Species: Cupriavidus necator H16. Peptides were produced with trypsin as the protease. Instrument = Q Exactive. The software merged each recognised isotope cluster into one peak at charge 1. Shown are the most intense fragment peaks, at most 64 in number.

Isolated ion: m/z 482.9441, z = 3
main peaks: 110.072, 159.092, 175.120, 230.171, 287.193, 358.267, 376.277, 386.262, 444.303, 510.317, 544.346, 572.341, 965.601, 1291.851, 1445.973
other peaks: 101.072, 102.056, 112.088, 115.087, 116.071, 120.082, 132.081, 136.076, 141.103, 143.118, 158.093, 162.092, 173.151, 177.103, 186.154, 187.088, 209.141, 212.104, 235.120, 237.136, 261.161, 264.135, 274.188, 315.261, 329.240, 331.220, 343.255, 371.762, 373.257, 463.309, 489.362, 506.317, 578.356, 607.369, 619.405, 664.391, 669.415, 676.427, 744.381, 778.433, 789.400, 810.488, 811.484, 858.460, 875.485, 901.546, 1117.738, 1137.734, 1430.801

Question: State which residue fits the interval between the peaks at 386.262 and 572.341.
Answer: The separation is 186.079, consistent with tryptophan (W) at residue mass 186.079.

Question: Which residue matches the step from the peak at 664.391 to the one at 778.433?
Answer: Gap of 114.042 observed, consistent with residue mass 114.043 for asparagine (N).

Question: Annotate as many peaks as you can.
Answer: y1 +R (175.120) | y2 +V (274.188) | y3 +V (373.257) | y4 +H (510.317) | y5 +P (607.369) | y6 +G (664.391) | y7 +N (778.433) | y8 +P (875.485) | b1 +[TMT6plex]-G (287.193) | b2 +V (386.262) | b3 +W (572.341) | y1-NH3 (158.093) | y8-NH3 (858.460) | a2 (358.267) | a3 (544.346) | internal-HV-CO (209.141) | internal-PN (212.104) | internal-PH (235.120) | internal-HV (237.136) | imm H (110.072) | imm R-NH3 (112.088) | imm W (159.092) | intact tag (230.171)

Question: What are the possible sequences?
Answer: [TMT6plex]-GVWPNGPHVVR
Match confidence: almost certain

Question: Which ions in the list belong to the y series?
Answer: y1, y2, y3, y4, y5, y6, y7 and y8.

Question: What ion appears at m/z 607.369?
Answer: The ion y5 accounts for m/z 607.369: the last 5 residues (PHVVR), charge 1+.

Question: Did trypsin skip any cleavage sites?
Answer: None were missed.

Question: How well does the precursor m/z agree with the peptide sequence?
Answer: m/z (calc) = 482.9438; error = +0.7 ppm.